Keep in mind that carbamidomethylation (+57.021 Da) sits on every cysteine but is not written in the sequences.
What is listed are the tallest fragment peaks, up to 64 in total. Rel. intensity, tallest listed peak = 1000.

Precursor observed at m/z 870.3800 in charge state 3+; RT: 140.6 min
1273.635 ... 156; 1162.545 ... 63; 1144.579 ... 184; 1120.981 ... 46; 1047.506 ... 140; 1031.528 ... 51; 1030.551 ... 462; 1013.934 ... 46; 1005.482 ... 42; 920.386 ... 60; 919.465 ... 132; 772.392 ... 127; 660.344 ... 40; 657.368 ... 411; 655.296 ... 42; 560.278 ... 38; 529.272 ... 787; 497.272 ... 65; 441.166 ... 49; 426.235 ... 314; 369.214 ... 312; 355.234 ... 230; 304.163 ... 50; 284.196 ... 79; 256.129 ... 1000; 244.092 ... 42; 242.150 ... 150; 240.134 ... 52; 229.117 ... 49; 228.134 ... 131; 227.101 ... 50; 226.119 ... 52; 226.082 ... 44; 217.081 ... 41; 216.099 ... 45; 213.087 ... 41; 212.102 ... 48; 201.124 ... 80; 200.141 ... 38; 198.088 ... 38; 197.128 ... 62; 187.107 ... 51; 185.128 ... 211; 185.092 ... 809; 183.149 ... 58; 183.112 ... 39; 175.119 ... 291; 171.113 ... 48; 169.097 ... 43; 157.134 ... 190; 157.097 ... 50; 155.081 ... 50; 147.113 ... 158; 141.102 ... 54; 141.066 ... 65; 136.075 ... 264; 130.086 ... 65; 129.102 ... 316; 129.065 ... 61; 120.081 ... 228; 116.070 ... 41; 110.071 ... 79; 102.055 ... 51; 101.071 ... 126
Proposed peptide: (carb)-AAALGASGGAGAGDDDFDQFDKPGAER
Probability: 90%
Modified residues: carbamylation on the N-terminus; Formula: C108H161N33O43; Cleavages seen: 9 of 26; Protein match: RNA-binding protein 33 (RBM33, Q96EV2); Residues: 2-28; Taxon: Homo sapiens; Order not shown by the fragments: A1-A10, G11-F17, P23-A25
Peak annotations:
1273.635 ... 156 = unknown; 1162.545 ... 63 = y10; 1144.579 ... 184 = unknown; 1120.981 ... 46 = unknown; 1047.506 ... 140 = y9; 1031.528 ... 51 = unknown; 1030.551 ... 462 = unknown; 1013.934 ... 46 = unknown; 1005.482 ... 42 = unknown; 920.386 ... 60 = y17²⁺; 919.465 ... 132 = y8; 772.392 ... 127 = y7; 660.344 ... 40 = unknown; 657.368 ... 411 = y6; 655.296 ... 42 = unknown; 560.278 ... 38 = unknown; 529.272 ... 787 = y5; 497.272 ... 65 = unknown; 441.166 ... 49 = unknown; 426.235 ... 314 = unknown; 369.214 ... 312 = unknown; 355.234 ... 230 = unknown; 304.163 ... 50 = y2; 284.196 ... 79 = unknown; 256.129 ... 1000 = unknown; 244.092 ... 42 = int. AGD; 242.150 ... 150 = int. ALG; 240.134 ... 52 = unknown; 229.117 ... 49 = unknown; 228.134 ... 131 = unknown; 227.101 ... 50 = unknown; 226.119 ... 52 = int. PGA; 226.082 ... 44 = unknown; 217.081 ... 41 = unknown; 216.099 ... 45 = int. GAS; 213.087 ... 41 = unknown; 212.102 ... 48 = unknown; 201.124 ... 80 = unknown; 200.141 ... 38 = unknown; 198.088 ... 38 = int. GAS-H2O; 197.128 ... 62 = unknown; 187.107 ... 51 = unknown; 185.128 ... 211 = unknown; 185.092 ... 809 = unknown; 183.149 ... 58 = unknown; 183.112 ... 39 = unknown; 175.119 ... 291 = y1; 171.113 ... 48 = unknown; 169.097 ... 43 = unknown; 157.134 ... 190 = unknown; 157.097 ... 50 = unknown; 155.081 ... 50 = unknown; 147.113 ... 158 = unknown; 141.102 ... 54 = unknown; 141.066 ... 65 = unknown; 136.075 ... 264 = unknown; 130.086 ... 65 = unknown; 129.102 ... 316 = unknown; 129.065 ... 61 = unknown; 120.081 ... 228 = imm(F); 116.070 ... 41 = unknown; 110.071 ... 79 = unknown; 102.055 ... 51 = imm(E); 101.071 ... 126 = imm(Q)

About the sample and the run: The biological material was derived from Homo sapiens. Conditions of this sample: strain: HUVEC (primary human umbilical vein endothelial cells); material: endothelial cells; treatment: interleukin 1-beta; extract: nuclear protein fraction; method: label-free DDA, Q Exactive. The peptides come from proteins digested with trypsin. Precursors were fragmented using HCD.